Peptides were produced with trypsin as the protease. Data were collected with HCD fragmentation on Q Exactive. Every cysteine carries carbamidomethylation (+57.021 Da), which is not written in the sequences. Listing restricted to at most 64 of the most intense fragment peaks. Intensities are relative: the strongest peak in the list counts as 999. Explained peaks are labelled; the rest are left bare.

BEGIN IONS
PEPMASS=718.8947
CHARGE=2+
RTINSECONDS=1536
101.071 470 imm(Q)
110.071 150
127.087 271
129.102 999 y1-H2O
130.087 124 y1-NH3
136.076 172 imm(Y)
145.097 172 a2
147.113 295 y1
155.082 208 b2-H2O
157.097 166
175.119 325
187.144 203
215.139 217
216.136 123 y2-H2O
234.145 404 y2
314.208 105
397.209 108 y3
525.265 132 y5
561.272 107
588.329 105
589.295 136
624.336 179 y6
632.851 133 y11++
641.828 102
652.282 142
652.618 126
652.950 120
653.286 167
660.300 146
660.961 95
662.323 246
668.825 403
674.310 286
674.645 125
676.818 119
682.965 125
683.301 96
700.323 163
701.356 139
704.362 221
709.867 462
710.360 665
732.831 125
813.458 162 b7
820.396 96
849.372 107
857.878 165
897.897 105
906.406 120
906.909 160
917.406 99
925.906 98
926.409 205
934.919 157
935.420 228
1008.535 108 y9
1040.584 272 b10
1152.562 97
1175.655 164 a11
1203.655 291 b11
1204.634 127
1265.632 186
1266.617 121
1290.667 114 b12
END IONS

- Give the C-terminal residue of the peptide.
  Lysine [K].

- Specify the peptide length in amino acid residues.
  13 residues long.

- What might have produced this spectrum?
  1) TAQKLRDVGAYSK: 0.98

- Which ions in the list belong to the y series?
  y1, y2, y3, y5, y6, y9 and y11.